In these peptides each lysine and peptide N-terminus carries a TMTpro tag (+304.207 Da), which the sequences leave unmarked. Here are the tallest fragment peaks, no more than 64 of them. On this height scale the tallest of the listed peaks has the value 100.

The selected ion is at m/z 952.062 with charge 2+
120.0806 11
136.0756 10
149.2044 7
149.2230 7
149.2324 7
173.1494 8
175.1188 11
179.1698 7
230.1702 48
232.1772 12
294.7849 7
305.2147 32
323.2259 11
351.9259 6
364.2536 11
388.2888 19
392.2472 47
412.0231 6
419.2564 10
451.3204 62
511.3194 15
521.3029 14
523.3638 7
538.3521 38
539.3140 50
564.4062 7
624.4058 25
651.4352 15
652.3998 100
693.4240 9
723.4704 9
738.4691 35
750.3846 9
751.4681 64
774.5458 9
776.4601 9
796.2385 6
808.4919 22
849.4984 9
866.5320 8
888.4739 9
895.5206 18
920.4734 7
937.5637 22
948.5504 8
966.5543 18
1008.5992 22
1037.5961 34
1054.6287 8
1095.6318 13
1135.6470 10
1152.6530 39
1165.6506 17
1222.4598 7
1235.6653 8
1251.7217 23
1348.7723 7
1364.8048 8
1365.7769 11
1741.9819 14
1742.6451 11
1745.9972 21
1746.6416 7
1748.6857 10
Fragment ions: y1 +K at 451.3204, y2 +S at 538.3521, y3 +L at 651.4352, y4 +S at 738.4691, y5 +Q at 866.5320, y6 +A at 937.5637, y7 +A at 1008.5992, y8 +S at 1095.6318, y9 +G at 1152.6530, y10 +V at 1251.7217, y11 +L at 1364.8048, b1 +S at 392.2472, b2 +F at 539.3140, b3 +L at 652.3998, b4 +V at 751.4681, b5 +G at 808.4919, b6 +S at 895.5206, b7 +A at 966.5543, b8 +A at 1037.5961, b9 +Q at 1165.6506, b11 +SL at 1365.7769, y5-NH3 at 849.4984, b2-H2O at 521.3029, b7-H2O at 948.5504, b10-NH3 at 1235.6653, a1 at 364.2536, a2 at 511.3194, a3 at 624.4058, a4 at 723.4704, immonium F at 120.0806, intact tag at 305.2147
Potential peptides:
- SFLVGSAAQSLSK	0.99
Modifications: only the fixed ones
Elemental formula: C73[13C]14H145N17[15N]4O25
Theoretical neutral mass: 1902.1072 Da
Share of listed intensity explained: 70%
Backbone bonds with an ion: 12 of 12
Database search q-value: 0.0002
Neutral mass: 1902.109 Da
Residues whose order the peaks leave open: none

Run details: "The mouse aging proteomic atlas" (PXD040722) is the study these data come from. The biological material was derived from Mus musculus. Sample details: strain: C57BL/6J; genotype: wild type; mixed in run: ages 6, 15, 24 and 30 months. The proteins underwent trypsin digestion. Data were collected on Orbitrap Fusion Lumos.